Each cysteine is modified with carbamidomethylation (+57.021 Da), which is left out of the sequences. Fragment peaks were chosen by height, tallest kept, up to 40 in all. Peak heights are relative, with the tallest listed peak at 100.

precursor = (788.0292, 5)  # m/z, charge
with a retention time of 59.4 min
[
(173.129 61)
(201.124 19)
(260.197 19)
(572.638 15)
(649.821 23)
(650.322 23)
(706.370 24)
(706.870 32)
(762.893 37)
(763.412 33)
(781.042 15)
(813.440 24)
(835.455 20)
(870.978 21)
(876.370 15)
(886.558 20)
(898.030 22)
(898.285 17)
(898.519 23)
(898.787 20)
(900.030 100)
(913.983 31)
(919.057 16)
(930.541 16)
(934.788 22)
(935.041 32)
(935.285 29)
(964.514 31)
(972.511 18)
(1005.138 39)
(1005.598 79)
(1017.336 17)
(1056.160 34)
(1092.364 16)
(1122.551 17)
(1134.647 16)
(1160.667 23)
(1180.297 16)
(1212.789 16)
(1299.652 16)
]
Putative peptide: SLM[+15.9949]GILLRIASGTRLSIPITSNTLIYYHPHPEDIK 60%
Observed mass: 3935.110 Da
Assigned peaks: 260.20 is y2, 762.89 is y12^2, 201.12 is b2, 900.03 is b17^2, 173.13 is a2

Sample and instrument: Source species: Homo sapiens. Ions fragmented via HCD.